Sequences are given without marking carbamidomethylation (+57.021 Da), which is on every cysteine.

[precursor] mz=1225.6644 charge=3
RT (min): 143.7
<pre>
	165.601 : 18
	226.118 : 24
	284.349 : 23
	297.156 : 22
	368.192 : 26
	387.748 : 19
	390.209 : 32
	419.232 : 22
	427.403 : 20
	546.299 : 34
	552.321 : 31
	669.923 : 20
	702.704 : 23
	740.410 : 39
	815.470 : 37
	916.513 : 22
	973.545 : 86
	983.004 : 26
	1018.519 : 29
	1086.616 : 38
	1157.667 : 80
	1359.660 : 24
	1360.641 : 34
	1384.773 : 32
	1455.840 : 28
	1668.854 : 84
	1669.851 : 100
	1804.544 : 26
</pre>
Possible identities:
* HLGTFLAPSCQFPVLPQAALAAGAVALGTGLVGVGASR (confidence 0.90)
PTMs: only the fixed ones; Elemental formula: C166H268N46O46S; Calculated monoisotopic mass: 3673.9767 Da; Bonds covered: 15 of 37; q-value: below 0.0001; Order not fixed by the main ion series: H1-A7, S9-F12, P13-L15, P16-A18, L20-A21, G23-V25, G30-V32, G33-V34, G35-R38
Matched peaks:
<pre>
	165.601 : 18 [unknown]
	226.118 : 24 [int(PQ)]
	284.349 : 23 [unknown]
	297.156 : 22 [int(PQA)]
	368.192 : 26 [int(PQAA)]
	387.748 : 19 [unknown]
	390.209 : 32 [y4]
	419.232 : 22 [b8++]
	427.403 : 20 [unknown]
	546.299 : 34 [y6]
	552.321 : 31 [unknown]
	669.923 : 20 [unknown]
	702.704 : 23 [unknown]
	740.410 : 39 [b7]
	815.470 : 37 [y9]
	916.513 : 22 [y10]
	973.545 : 86 [y11]
	983.004 : 26 [b18++]
	1018.519 : 29 [b19++]
	1086.616 : 38 [y12]
	1157.667 : 80 [y13]
	1359.660 : 24 [b12]
	1360.641 : 34 [unknown]
	1384.773 : 32 [y16]
	1455.840 : 28 [y17]
	1668.854 : 84 [b15]
	1669.851 : 100 [b15 isotope]
	1804.544 : 26 [unknown]
</pre>

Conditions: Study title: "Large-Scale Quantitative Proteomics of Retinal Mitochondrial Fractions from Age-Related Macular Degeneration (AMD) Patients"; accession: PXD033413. Source organism: Homo sapiens. Experimental condition: material: retinal pigment epithelium, organelle-enriched fraction; clinical group: early AMD (Minnesota Grading System stage 2). The proteins were cleaved with trypsin. Recorded on Orbitrap Fusion Lumos.